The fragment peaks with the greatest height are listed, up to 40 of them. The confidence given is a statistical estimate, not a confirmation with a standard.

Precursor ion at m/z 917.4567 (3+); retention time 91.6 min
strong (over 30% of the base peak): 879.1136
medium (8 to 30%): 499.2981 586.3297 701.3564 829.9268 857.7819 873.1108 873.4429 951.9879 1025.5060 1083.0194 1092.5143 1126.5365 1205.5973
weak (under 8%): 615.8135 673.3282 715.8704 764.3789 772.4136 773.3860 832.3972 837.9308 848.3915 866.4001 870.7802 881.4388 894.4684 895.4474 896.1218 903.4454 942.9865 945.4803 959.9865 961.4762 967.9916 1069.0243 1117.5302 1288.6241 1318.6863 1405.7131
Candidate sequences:
1. DPGEVRPDITHQSLLM(ox)LMDSPLNR | 70%
2. DPGEVRPDITHQSLLMLM(ox)DSPLNR | 20%
Positional isomers that this scan does not fully resolve.
Matched peaks, assuming the first:
* 499.2981 = y4
* 586.3297 = y5 +S
* 701.3564 = y6 +D
* 832.3972 = y7 +M
* 945.4803 = y8 +L
* 1092.5143 = y9 +M(ox)
* 1205.5973 = y10 +L
* 1318.6863 = y11 +L
* 1405.7131 = y12 +S
* 942.9865 = y16++
* 879.1136 = y23+++
* 866.4001 = b8
* 673.3282 = b12++
* 773.3860 = b14++ +SL
* 829.9268 = b15++ +L
* 903.4454 = b16++ +M(ox)
* 959.9865 = b17++ +L
* 1025.5060 = b18++ +M
* 1083.0194 = b19++ +D
* 1126.5365 = b20++ +S
* 1288.6241 = b23++ +PLN
* 848.3915 = b8-H2O
* 961.4762 = b9-H2O
* 764.3789 = b14-H2O++
* 1117.5302 = b20-H2O++
* 896.1218 = p-CH4SO+++

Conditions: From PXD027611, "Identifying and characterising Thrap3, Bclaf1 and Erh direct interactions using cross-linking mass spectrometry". The sample under study is from Mus musculus. Sample conditions: strain: mouse embryonic stem cells; material: nuclear extract; treatment: DSSO cross-linking; extract: anti-ARID1A immunoprecipitation, high-pH reversed-phase fractionated. The proteins were cleaved with trypsin. Spectra were acquired by CID fragmentation; the instrument was Orbitrap Fusion Lumos.